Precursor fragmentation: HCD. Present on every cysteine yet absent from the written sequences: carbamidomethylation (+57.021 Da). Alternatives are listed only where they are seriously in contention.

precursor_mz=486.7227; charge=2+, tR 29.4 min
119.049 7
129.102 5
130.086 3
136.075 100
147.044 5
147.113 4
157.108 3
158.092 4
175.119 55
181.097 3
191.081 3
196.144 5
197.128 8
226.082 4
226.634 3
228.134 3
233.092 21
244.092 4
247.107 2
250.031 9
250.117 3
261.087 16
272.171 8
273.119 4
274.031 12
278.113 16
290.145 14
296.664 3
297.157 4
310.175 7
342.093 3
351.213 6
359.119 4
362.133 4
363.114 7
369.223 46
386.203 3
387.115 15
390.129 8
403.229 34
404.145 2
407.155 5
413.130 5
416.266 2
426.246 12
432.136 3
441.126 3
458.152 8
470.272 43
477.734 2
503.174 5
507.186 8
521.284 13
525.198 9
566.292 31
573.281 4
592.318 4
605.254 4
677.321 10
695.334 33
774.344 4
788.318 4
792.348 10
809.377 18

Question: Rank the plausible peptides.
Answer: YNEYLDR
Confidence: secure
Other possibilities: nothing close

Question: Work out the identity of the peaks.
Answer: 136.075 = immonium Y; 157.108 = y1-H2O; 158.092 = y1-NH3; 175.119 = y1; 226.082 = int NE-H2O; 244.092 = int NE; 250.117 = a2; 261.087 = b2-NH3; 273.119 = y2-NH3; 278.113 = b2; 290.145 = y2; 386.203 = y3-NH3; 390.129 = b3-NH3; 403.229 = y3; 407.155 = b3; 566.292 = y4; 677.321 = y5-H2O; 695.334 = y5; 792.348 = y6-NH3; 809.377 = y6